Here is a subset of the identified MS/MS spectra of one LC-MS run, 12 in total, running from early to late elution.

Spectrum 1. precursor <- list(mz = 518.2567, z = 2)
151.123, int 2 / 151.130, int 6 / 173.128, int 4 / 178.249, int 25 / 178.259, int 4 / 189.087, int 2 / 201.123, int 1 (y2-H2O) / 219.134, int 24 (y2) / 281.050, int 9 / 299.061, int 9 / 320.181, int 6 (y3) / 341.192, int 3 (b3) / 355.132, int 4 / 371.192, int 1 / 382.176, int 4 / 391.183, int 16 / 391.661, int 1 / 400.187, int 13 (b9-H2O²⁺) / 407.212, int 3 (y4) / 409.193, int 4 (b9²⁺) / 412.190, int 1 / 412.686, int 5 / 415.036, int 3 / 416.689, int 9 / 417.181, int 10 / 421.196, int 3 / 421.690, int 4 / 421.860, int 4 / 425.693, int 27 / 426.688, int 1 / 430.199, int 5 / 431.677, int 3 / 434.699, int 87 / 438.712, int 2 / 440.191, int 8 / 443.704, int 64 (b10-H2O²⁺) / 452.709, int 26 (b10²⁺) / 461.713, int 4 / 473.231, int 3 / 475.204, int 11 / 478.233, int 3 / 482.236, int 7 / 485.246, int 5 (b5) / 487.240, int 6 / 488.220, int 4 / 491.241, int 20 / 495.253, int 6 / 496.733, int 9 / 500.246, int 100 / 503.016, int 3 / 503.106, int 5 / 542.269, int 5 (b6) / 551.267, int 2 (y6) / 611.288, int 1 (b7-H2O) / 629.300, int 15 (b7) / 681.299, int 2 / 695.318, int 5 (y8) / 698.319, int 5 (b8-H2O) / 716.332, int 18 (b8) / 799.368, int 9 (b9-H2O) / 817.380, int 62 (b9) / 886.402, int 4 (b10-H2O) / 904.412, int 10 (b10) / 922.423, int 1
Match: SPRGSGSSTSL [very strong]
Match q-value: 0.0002; Stretches of unproven order: S1-R3, G4-S5

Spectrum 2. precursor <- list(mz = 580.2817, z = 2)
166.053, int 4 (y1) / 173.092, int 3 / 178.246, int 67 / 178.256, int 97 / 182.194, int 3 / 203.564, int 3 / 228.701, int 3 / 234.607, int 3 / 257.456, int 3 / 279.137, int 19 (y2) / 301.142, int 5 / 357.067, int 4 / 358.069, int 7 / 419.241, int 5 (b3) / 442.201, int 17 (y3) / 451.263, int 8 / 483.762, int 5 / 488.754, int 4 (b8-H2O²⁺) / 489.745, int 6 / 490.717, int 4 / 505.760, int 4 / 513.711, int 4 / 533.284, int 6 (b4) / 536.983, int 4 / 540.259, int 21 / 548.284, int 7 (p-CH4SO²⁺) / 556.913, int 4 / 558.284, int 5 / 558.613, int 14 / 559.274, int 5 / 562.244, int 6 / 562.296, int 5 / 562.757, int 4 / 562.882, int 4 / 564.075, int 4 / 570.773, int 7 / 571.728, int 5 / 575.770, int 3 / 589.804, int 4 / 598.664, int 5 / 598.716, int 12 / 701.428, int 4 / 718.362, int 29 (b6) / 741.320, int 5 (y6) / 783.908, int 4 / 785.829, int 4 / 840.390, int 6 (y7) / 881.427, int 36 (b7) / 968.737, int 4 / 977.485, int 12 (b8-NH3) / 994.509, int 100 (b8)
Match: YRVNGQYIM[+15.9949] [very strong]
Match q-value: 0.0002; Stretches of unproven order: Y1-R2, G5-Q6

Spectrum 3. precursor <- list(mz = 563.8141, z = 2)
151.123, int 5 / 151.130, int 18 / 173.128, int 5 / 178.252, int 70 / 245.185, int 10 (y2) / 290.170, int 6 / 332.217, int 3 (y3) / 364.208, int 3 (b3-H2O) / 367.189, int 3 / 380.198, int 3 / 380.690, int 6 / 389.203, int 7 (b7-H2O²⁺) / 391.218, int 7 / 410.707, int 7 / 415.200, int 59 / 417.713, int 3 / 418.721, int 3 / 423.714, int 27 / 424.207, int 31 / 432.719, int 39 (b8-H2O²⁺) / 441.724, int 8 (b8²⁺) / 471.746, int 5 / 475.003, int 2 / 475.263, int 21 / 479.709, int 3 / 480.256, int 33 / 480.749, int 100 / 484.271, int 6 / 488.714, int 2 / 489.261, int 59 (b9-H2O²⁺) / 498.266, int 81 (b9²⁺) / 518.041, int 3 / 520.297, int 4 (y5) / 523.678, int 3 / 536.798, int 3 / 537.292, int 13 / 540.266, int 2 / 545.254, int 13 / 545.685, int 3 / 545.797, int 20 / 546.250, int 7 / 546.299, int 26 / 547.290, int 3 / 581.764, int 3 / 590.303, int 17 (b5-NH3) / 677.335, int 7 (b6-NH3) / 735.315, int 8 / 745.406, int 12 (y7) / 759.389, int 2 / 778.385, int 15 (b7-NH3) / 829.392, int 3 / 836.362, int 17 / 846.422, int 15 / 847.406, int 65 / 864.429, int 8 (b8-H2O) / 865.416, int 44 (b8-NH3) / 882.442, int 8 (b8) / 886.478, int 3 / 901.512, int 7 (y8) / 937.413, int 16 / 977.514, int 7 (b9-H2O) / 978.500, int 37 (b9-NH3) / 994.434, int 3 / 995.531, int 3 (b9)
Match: QPRPQSTSLL [very strong]
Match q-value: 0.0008; Stretches of unproven order: Q1-P2, P4-Q5, S6-T7

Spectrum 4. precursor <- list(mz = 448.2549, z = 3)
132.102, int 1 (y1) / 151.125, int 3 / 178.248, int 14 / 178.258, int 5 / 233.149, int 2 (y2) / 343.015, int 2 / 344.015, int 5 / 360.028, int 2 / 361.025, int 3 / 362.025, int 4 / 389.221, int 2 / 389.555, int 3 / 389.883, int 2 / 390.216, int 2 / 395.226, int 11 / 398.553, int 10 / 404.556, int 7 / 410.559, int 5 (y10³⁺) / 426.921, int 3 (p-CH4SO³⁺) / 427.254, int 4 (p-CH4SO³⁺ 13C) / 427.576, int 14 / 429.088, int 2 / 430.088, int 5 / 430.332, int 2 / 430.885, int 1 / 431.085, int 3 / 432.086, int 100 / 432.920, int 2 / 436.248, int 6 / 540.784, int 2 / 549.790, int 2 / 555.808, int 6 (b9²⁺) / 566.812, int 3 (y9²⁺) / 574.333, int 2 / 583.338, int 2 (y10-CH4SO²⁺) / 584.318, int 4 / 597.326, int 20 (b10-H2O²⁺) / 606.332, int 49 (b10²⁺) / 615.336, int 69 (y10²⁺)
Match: IPRLPERM[+15.9949]TTL [strong]
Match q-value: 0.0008; Stretches of unproven order: R3-T9

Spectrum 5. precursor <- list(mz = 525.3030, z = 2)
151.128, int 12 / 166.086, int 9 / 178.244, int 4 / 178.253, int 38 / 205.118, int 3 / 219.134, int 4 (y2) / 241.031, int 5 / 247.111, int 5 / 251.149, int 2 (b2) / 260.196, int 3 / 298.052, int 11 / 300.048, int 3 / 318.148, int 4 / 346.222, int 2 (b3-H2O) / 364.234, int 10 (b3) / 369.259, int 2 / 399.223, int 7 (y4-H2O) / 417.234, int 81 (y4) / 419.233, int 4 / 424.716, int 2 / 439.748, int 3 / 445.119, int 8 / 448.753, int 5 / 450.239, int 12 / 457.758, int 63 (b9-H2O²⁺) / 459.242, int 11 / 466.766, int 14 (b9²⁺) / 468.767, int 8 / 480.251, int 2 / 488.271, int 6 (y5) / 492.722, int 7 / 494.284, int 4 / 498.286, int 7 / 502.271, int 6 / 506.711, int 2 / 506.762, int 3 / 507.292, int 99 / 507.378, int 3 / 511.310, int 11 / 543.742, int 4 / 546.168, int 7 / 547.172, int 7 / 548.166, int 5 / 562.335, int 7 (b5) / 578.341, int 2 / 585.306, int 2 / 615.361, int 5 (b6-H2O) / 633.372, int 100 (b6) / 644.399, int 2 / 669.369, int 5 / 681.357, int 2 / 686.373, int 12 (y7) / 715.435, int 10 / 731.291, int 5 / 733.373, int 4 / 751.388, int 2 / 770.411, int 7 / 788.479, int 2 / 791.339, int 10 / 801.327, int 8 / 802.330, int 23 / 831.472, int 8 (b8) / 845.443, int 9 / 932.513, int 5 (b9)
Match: HLLPTAPTTV [very strong]
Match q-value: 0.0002; Stretches of unproven order: H1-L2, P4-T5, P7-T8

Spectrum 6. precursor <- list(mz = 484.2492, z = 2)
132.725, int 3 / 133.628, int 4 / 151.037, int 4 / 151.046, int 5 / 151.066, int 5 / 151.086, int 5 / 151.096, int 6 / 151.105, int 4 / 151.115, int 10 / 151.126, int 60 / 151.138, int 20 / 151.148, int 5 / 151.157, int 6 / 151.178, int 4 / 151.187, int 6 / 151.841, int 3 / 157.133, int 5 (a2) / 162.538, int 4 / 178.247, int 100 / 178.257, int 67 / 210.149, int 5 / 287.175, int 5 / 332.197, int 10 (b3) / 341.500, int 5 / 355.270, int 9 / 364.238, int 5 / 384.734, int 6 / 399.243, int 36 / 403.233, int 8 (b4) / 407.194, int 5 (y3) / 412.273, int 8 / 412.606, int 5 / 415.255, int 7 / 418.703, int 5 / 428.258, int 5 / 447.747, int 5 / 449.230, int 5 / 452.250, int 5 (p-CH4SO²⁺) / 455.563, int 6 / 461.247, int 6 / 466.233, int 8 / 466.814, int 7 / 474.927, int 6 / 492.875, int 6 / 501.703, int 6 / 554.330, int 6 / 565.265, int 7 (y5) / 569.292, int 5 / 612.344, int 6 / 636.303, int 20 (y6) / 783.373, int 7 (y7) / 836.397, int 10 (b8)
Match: AIFAGTM[+15.9949]QL [strong]
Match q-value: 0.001; Stretches of unproven order: A1-I2, G5-T6, M7-Q8

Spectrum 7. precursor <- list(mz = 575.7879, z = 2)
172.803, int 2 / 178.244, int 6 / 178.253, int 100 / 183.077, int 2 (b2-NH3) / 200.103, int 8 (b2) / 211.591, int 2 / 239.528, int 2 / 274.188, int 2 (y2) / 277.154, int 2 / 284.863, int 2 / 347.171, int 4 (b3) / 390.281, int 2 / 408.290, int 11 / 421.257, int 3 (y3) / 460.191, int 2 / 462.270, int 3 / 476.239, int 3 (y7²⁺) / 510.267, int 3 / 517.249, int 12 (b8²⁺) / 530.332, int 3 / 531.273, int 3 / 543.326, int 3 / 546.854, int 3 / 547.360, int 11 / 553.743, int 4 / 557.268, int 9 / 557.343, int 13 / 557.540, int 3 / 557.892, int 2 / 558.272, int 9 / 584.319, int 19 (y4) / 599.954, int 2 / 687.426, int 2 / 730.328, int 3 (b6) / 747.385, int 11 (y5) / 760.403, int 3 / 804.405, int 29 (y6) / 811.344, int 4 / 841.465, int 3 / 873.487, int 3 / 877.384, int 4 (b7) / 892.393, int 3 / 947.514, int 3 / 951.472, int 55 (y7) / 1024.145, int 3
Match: AQFGYYFRV [very strong]
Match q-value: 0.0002; Stretches of unproven order: A1-Q2

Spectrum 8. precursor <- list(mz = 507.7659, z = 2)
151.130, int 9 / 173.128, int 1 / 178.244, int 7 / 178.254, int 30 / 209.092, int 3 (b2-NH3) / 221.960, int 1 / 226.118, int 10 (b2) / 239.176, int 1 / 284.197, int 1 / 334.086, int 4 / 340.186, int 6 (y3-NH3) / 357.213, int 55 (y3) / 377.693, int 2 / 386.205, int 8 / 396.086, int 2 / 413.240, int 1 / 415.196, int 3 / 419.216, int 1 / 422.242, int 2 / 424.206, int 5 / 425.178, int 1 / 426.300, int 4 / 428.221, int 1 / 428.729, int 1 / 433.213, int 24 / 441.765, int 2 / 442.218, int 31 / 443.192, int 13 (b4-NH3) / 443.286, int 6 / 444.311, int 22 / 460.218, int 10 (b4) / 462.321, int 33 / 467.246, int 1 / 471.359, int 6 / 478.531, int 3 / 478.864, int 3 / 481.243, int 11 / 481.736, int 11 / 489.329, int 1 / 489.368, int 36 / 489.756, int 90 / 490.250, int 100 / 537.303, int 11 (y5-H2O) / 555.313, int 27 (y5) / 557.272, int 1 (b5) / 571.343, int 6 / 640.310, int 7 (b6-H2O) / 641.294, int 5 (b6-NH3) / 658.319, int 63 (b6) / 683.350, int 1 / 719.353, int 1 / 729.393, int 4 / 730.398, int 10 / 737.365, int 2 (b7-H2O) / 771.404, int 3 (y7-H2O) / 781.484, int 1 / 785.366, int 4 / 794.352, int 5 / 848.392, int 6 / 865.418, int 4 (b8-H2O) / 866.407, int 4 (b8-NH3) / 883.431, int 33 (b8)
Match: QPSFPTPQL [very strong]
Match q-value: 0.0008; Stretches of unproven order: Q1-P2, S3-F4, P7-Q8

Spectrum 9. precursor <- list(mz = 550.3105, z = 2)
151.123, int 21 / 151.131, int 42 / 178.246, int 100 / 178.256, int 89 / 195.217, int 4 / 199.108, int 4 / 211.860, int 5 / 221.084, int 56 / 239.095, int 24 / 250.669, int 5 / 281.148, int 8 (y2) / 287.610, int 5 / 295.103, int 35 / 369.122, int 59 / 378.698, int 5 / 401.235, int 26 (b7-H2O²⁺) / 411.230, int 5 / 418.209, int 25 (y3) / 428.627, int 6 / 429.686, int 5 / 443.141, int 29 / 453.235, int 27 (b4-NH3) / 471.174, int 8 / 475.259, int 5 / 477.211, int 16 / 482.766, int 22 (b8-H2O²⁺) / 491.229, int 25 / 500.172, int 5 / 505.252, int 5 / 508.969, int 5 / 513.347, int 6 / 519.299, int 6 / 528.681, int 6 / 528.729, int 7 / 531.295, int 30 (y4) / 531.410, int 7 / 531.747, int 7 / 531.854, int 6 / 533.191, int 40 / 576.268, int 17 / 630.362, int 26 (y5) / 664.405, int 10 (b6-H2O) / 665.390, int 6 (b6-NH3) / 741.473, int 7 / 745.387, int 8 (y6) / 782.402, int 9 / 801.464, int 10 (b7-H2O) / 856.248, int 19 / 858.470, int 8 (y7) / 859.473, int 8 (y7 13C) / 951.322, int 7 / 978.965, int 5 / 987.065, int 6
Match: QLLDVIHYV [very strong]
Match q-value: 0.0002; Stretches of unproven order: Q1-L2, Y8-V9

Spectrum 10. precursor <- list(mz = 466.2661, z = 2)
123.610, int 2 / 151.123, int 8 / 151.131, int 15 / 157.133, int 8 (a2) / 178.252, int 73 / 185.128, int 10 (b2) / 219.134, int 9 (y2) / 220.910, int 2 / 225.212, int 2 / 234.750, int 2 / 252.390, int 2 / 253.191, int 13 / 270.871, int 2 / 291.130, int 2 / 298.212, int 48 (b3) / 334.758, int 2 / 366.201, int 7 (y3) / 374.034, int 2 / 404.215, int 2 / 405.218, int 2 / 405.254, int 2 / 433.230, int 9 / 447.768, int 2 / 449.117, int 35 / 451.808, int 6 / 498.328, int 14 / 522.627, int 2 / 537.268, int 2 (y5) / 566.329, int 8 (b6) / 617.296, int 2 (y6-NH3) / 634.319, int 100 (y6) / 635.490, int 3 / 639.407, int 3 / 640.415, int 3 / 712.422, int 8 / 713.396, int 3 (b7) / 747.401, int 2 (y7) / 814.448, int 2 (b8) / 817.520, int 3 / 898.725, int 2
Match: ALLPGNFTV [very strong]
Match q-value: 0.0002; Stretches of unproven order: A1-L2, G5-N6

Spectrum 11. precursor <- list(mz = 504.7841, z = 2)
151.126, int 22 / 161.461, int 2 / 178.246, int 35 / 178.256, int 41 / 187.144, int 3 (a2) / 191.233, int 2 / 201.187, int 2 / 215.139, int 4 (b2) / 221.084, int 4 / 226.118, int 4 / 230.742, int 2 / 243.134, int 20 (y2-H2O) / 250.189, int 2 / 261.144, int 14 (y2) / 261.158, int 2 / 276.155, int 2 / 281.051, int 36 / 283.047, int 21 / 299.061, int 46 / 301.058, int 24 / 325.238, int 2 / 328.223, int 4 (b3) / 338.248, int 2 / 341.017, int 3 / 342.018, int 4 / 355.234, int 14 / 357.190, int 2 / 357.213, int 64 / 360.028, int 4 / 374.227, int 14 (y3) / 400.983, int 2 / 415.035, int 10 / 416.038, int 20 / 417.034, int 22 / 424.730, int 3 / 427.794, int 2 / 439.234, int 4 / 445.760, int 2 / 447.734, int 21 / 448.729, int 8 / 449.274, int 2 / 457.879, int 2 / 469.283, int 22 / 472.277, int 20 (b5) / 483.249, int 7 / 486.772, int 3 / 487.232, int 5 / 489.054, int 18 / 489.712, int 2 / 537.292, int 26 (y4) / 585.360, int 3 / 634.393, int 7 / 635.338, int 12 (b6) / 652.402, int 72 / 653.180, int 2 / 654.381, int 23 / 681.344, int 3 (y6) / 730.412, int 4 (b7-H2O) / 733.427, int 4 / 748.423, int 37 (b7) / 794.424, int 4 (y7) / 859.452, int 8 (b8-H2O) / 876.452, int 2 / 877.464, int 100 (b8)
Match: TLLGSYIEL [very strong]
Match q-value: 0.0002; Stretches of unproven order: T1-L2, G4-S5

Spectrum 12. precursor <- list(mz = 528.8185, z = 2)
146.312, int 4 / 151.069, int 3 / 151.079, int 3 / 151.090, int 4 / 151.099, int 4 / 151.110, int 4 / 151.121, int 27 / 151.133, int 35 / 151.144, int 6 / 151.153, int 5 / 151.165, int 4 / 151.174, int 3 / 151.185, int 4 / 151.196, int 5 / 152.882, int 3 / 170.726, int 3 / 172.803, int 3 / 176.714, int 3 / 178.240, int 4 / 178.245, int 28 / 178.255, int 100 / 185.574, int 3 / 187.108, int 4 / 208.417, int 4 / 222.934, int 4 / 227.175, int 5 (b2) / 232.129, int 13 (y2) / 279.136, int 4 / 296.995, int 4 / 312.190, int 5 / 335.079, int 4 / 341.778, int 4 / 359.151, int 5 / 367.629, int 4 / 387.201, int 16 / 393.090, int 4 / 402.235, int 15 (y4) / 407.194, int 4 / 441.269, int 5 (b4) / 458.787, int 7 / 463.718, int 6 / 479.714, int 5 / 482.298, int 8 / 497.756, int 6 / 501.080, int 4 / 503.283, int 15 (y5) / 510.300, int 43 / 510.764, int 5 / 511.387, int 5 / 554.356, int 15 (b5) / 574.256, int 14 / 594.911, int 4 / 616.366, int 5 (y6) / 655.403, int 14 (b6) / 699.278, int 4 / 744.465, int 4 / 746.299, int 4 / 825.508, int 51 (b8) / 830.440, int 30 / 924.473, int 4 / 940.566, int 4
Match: ILDVLTGINV [very strong]
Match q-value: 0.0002; Stretches of unproven order: D3-V4, G7-I8, N9-V10

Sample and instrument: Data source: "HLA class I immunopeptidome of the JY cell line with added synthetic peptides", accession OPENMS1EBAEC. Biological source: Homo sapiens. HLA class I peptides from JY cells, spiked with synthetic peptides; DDA LC-MS/MS with precursor range 400-650 m/z. Sample details: strain: JY cell line. Undigested sample; no protease applied. Fragmentation method: CID.